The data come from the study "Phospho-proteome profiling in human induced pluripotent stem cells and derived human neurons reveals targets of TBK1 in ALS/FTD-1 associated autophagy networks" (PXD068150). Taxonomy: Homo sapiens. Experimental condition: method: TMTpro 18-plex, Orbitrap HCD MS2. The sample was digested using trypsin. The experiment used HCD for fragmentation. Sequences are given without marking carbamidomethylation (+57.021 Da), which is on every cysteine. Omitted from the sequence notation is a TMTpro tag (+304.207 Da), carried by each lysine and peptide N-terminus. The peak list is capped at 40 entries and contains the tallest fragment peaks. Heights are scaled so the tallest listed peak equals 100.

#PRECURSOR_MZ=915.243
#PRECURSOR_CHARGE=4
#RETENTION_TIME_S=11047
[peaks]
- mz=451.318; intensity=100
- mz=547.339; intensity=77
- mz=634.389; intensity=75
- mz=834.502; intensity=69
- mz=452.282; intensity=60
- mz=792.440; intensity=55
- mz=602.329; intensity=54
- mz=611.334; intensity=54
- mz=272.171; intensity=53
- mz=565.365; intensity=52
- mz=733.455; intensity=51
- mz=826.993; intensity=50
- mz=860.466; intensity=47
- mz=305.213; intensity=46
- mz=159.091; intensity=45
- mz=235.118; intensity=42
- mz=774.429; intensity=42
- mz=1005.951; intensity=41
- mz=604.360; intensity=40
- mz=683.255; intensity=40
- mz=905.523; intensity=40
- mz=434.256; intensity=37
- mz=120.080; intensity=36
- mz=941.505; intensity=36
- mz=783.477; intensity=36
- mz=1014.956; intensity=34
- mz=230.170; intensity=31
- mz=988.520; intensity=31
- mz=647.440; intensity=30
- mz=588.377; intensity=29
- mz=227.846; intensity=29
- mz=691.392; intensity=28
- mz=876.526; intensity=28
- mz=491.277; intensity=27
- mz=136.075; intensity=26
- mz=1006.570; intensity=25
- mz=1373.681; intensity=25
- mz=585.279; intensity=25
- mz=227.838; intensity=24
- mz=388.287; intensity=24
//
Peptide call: ELPSEQQEQWEAFVSGPLAETNKK
Match confidence: 90%
Competing matches: none
Modified residues: only the fixed ones
Intensity explained: 33%
Cleavages seen: 9 of 23
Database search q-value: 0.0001
From protein: Serine/threonine-protein phosphatase 6 regulatory subunit 1 (PPP6R1, Q9UPN7)
Peak annotations: {"451.318": "y1 +K", "783.477": "y9^2", "826.993": "y10^2 +S", "876.526": "y11^2 +V", "434.256": "b1 +E", "547.339": "b2 +L", "860.466": "b5 +PSE", "988.520": "b6 +Q", "1373.681": "b9 +QEQ", "120.080": "immonium F", "159.091": "immonium W", "305.213": "intact tag"}